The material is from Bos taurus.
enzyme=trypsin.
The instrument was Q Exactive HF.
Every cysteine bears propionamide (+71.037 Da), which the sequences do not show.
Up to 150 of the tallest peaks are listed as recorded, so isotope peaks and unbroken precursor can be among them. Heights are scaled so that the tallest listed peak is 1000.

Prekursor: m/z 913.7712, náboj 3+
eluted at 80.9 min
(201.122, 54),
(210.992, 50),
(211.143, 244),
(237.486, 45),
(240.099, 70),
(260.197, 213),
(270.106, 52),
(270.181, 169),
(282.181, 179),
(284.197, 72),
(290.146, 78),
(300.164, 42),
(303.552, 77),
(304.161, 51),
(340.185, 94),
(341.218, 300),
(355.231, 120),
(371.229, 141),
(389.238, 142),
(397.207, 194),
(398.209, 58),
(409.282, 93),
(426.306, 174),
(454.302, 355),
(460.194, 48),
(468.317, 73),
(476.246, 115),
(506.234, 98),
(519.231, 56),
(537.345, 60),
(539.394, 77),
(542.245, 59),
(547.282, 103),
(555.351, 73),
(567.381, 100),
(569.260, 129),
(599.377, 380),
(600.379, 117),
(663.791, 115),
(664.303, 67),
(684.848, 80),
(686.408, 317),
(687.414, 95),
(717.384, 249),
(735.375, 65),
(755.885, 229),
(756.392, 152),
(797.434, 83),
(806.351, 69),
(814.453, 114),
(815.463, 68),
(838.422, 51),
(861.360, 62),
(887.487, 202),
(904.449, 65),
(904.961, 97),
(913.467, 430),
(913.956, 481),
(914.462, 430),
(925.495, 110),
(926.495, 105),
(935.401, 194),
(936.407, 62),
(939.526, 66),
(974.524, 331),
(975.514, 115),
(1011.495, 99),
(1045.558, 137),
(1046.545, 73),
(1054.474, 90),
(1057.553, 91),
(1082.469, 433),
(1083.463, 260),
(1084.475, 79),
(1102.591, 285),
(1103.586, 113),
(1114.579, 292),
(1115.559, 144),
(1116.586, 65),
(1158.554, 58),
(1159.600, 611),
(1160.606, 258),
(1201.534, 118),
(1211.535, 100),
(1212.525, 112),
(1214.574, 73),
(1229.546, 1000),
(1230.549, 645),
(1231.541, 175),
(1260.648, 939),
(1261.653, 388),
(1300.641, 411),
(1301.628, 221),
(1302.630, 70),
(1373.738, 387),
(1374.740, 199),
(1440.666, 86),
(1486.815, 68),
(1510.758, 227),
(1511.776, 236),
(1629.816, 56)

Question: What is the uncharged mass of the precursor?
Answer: The neutral mass is 2738.292 Da, from (m/z − 1.00728) × 3.

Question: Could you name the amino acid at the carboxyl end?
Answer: Lysine, i.e. K.

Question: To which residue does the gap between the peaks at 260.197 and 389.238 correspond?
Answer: With a residue mass of 129.043, glutamate (E) matches the gap of 129.041.

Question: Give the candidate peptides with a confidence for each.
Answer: DGPVHWNEFFPIADGDQQSPIEIK
Estimated confidence: 99%

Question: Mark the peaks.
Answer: 260.197 y2 | 389.238 y3 | 599.377 y5 | 686.408 y6 | 814.453 y7 | 1057.553 y9 | 1114.579 y10 | 1300.641 y12 | 1510.758 y14 | 755.885 y14 2+ | 270.106 b3 | 506.234 b5 | 806.351 b7 | 935.401 b8 | 1082.469 b9 | 1229.546 b10 | 663.791 b11 2+ | 371.229 y3-H2O | 797.434 y7-NH3 | 925.495 y8-NH3 | 1211.535 b10-H2O | 1212.525 b10-NH3 | 1054.474 a9 | 282.181 internal PIA | 340.185 internal PIE | 397.207 internal PIAD | 569.260 internal PIADGD | 398.209 internal PIAD isotope | 600.379 y5 isotope | 687.414 y6 isotope | 756.392 y14 2+ isotope | 815.463 y7 isotope | 926.495 y8-NH3 isotope | 936.407 b8 isotope | 1083.463 b9 isotope | 1084.475 b9 2nd isotope | 1230.549 b10 isotope
Apparently also in the isolation window: GLVALITGGASGLGLATAER/2 at m/z 914.02, with 270.181 b3 | 304.161 y2 | 341.218 b4 | 454.302 b5 | 476.246 y4 | 547.282 y5 | 717.384 y7 | 974.524 y10 | 1045.558 y11 | 1102.591 y12 | 1159.600 y13 | 1260.648 y14 | 1373.738 y15 | 1486.815 y16